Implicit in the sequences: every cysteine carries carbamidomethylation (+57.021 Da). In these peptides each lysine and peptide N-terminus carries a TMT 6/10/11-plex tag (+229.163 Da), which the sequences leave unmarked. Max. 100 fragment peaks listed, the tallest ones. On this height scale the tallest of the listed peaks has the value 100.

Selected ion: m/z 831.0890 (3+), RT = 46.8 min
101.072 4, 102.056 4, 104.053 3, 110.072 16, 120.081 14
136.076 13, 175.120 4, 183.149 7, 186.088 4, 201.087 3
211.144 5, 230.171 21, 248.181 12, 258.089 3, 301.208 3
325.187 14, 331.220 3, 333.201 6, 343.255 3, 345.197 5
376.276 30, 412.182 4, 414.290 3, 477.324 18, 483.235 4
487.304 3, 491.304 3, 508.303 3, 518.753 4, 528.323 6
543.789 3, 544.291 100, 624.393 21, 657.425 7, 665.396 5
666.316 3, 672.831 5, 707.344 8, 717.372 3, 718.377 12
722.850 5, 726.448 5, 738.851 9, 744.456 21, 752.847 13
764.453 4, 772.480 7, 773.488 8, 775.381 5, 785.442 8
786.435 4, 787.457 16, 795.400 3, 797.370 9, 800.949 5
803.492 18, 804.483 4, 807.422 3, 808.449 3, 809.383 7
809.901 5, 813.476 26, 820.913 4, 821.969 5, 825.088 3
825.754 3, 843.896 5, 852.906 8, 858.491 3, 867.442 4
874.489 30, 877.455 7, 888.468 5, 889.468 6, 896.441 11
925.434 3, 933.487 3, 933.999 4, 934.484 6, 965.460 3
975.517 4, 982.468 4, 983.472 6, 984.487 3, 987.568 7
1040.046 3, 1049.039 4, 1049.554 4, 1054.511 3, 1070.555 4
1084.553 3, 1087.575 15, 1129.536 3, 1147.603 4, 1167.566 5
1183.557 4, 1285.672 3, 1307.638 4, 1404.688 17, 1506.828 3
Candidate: DRPLNFDPCCISYFTK (99%)
Chemical formula: C106[13C]8H173N25[15N]2O31S2
Error: +0.4 ppm
Share of listed intensity explained: 50%
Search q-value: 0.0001
Precursor neutral mass: 2490.245 Da
Stretches of unproven order: R2-D7
Fragment ions:
- 376.276: y1+
- 477.324: y2+
- 624.393: y3+
- 787.457: y4+
- 874.489: y5+
- 987.568: y6+
- 1147.603: y7+
- 1307.638: y8+
- 1404.688: y9+
- 345.197: b1+
- 1087.575: b7+
- 544.291: b7++
- 672.831: b9++
- 752.847: b10++
- 809.383: b11++
- 852.906: b12++
- 808.449: b5-NH3+
- 1070.555: b7-NH3+
- 843.896: b12-H2O++
- 925.434: b13-H2O++
- 825.088: precursor-H2O+++
- 183.149: int(PL-CO)
- 211.144: int(PL)
- 258.089: int(PC)
- 325.187: int(PLN)
- 120.081: imm F
- 136.076: imm Y
- 230.171: cleaved tag

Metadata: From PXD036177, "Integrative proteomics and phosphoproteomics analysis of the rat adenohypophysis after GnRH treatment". Sample: Rattus norvegicus. The sample: material: adenohypophysis; multiplexed conditions: negative control and GnRH (gonadorelin) treated. Proteolysis was carried out with trypsin. Acquisition: HCD on Q Exactive HF.